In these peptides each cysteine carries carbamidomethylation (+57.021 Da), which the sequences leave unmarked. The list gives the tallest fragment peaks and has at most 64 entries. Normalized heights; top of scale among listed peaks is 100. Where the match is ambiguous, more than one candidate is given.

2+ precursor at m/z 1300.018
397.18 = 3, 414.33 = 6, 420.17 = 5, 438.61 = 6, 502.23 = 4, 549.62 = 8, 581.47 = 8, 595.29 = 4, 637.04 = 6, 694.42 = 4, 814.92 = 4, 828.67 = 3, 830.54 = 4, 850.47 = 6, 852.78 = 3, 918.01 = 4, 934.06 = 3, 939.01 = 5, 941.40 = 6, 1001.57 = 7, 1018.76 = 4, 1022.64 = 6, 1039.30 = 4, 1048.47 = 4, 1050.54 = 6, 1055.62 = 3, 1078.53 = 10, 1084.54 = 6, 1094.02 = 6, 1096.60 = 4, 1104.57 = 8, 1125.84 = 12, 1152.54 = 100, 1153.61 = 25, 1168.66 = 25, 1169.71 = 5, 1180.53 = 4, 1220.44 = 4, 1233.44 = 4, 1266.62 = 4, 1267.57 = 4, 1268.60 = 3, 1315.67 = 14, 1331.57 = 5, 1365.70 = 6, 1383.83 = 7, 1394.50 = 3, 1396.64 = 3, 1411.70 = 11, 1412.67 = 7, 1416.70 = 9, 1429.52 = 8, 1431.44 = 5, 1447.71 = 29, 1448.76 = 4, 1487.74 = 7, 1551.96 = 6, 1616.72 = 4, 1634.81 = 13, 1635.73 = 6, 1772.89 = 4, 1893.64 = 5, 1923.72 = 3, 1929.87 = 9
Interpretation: DFSPVCGSDM(ox)ATYPNECTLCMK, probability 99%
Formula: C106H163N27O39S5 | Calculated mass: 2598.0205 Da | Intensity explained: 50% | Backbone bonds with an ion: 9 of 21 | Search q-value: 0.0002 | Order not shown by the fragments: D1-S3, P4-S8, E16-K22
Peak identities:
- b(8), 850.47
- y(7), 941.40
- y(8), 1055.62
- a(10), 1084.54
- y(19)++, 1125.84
- y(9), 1152.54
- y(9) 13C, 1153.61
- b(12)-H2O, 1266.62
- y(10), 1315.67
- y(11), 1416.70
- b(13), 1447.71
- b(13) 13C, 1448.76
- y(12), 1487.74
- y(13)-H2O, 1616.72
- y(13), 1634.81
- y(13) 13C, 1635.73
- b(17)-H2O, 1929.87

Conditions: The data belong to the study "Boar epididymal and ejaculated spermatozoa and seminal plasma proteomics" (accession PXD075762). Derived from Sus scrofa domesticus. SDS protein extraction, SDS-PAGE (4-20%) cut into 20 bands, in-gel digestion, C18 zip-tip cleanup; nanoLC (PepMap C18 50 cm, 90 min gradient) on LTQ Orbitrap Velos, positive DDA top-20 CID. Sample details: strain: Pietrain; material: epididymal spermatozoa; health: mature fertile; fraction: gel band 19; extract: SDS extraction, SDS-PAGE in-gel tryptic digest. The sample was digested using trypsin. MS instrument: LTQ Orbitrap Velos | fragmentation: CID. MS2 resolution: low (0.5 m/z tolerance).